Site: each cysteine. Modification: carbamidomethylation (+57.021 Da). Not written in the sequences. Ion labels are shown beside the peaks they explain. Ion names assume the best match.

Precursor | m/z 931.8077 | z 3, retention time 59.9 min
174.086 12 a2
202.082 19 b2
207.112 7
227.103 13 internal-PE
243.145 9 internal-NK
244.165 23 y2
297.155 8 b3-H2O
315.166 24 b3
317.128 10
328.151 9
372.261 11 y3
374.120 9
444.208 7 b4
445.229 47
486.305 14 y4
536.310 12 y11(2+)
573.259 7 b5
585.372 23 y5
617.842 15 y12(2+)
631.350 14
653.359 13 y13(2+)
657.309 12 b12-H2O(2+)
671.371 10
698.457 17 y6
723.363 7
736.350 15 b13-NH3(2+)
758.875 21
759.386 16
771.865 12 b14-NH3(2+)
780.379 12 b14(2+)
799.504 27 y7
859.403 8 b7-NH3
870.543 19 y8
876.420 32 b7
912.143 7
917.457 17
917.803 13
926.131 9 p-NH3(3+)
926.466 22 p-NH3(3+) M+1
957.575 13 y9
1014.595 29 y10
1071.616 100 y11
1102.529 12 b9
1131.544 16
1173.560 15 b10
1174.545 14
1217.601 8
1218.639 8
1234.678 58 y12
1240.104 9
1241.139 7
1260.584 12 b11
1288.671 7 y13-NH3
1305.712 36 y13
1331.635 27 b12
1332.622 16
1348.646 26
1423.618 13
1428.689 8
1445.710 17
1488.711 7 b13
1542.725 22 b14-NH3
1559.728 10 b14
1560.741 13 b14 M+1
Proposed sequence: NSLEEFRPEASAR(+0.98)AYGGSATIVNKPK
Confidence: 0.99
Alternative assignments: none close
Precursor error: -2.9 ppm
Neutral mass: 2792.401 Da

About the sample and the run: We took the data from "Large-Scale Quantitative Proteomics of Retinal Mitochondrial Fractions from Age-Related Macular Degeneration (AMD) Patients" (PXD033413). The sample analysed here came from Homo sapiens. Recorded for this sample: material: retinal pigment epithelium, organelle-enriched fraction; clinical group: early AMD (Minnesota Grading System stage 2). Peptides were produced with trypsin as the protease. Measurements were performed with Orbitrap Fusion Lumos as the instrument.